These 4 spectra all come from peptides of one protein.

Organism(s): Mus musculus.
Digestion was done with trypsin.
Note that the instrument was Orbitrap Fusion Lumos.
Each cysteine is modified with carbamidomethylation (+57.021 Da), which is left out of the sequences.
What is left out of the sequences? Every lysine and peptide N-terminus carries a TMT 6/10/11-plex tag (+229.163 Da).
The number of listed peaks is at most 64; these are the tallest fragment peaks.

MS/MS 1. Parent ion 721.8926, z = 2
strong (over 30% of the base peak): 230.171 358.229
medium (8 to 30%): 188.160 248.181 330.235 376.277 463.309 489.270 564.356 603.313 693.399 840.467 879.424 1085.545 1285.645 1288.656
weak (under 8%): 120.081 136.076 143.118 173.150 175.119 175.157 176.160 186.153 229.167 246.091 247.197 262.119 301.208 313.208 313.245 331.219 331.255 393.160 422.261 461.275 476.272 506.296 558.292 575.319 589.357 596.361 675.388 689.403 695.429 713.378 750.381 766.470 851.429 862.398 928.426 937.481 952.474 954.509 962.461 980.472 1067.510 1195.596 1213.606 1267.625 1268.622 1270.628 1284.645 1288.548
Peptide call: QMNFETSK [99%]
Fragment annotation:
230.171,whole tag
358.229,b1+
330.235,a1+
564.356,y3+
376.277,y1+
603.313,b3+
879.424,b5+
463.309,y2+
489.270,b2+
1085.545,y7+
693.399,y4+
840.467,y5+
750.381,b4+
461.275,a2+
954.509,y6+
851.429,a5+
980.472,b6+
575.319,a3+
713.378,prec-NH3++
675.388,y4-H2O+
246.091,MN internal
1067.510,b7+
120.081,F immonium
937.481,y6-NH3+
952.474,a6+
262.119,NF internal
862.398,b5-NH3+
393.160,MNF internal
962.461,b6-H2O+

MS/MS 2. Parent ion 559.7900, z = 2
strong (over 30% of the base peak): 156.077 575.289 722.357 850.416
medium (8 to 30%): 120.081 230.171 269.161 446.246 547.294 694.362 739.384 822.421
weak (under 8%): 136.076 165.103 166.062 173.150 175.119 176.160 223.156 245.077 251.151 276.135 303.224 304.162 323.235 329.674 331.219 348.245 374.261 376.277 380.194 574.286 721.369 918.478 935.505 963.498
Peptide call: TDEFQLH [99%]
Fragment annotation:
156.077,y1+
575.289,b3+
722.357,b4+
850.416,b5+
446.246,b2+
120.081,F immonium
694.362,a4+
822.421,a5+
547.294,a3+
230.171,whole tag
269.161,y2+
251.151,y2-H2O+
331.219,b1+
935.505,a6+
303.224,a1+
963.498,b6+
380.194,y3-NH3+
276.135,FQ internal
245.077,DE internal

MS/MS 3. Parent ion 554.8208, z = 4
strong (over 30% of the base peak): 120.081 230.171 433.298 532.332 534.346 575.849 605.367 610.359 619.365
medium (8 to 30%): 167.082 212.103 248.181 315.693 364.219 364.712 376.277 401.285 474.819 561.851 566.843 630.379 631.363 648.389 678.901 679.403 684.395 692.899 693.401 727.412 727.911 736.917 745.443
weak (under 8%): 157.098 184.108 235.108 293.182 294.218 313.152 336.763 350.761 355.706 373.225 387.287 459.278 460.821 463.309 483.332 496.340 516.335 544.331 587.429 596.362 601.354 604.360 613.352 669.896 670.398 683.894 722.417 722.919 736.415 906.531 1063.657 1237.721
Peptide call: KLTFDSSFSPNTGK [99%]
Fragment annotation:
532.332,b5++
120.081,F immonium
433.298,y2+
619.365,b7++
610.359,b7-H2O++
575.849,b6++
534.346,y3+
230.171,whole tag
376.277,y1+
648.389,y4+
212.103,PN internal
631.363,y4-NH3+
401.285,b3++
630.379,y4-H2O+
727.911,b9-H2O++ isotope
566.843,b6-H2O++
693.401,b8++ isotope
692.899,b8++
745.443,y5+
727.412,b9-H2O++
684.395,b8-H2O++ isotope
474.819,b4++
364.712,y5-NH3++
315.693,y4-H2O++
364.219,y5-H2O++
736.917,b9++ isotope
736.415,b9++
683.894,b8-H2O++
373.225,y5++
587.429,b1+
516.335,y3-H2O+
1063.657,b5+
184.108,PN-CO internal
350.761,b2++
1237.721,b7+
294.218,b1++
313.152,PNT internal
235.108,SF internal

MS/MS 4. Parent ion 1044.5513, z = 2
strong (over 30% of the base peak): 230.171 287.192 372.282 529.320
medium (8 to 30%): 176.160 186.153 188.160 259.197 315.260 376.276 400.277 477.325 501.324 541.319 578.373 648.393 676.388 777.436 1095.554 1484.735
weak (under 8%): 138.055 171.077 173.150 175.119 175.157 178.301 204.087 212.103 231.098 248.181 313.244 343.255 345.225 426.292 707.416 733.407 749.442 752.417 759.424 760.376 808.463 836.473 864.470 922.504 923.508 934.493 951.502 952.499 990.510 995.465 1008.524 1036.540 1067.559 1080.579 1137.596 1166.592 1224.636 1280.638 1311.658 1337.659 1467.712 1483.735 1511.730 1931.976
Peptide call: GLEFTSSGSANTETTK [99%]
Fragment annotation:
230.171,whole tag
529.320,b3+
287.192,b1+
372.282,a2+
376.276,y1+
400.277,b2+
676.388,b4+
501.324,a3+
578.373,y3+
477.325,y2+
777.436,b5+
648.393,a4+
1095.554,b9+
259.197,a1+
864.470,b6+
923.508,a7+
808.463,y5+
707.416,y4+
1008.524,b8+
749.442,a5+
1067.559,a9+
922.504,y6+
836.473,a6+
1137.596,y9+
1280.638,b11+
951.502,b7+
759.424,b5-H2O+
1311.658,y11+
1224.636,y10+
1080.579,y8+
231.098,TE internal
1166.592,b10+
990.510,b8-H2O+

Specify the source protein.
Non-selective voltage-gated ion channel VDAC1 (Vdac1, Q60932).

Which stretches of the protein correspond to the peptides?
GLEFTSSGSANTETTK (51-66), KLTFDSSFSPNTGK (109-122), QMNFETSK (167-174), TDEFQLH (188-194).

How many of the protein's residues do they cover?
Coverage by residue: 45 of 296 (15%).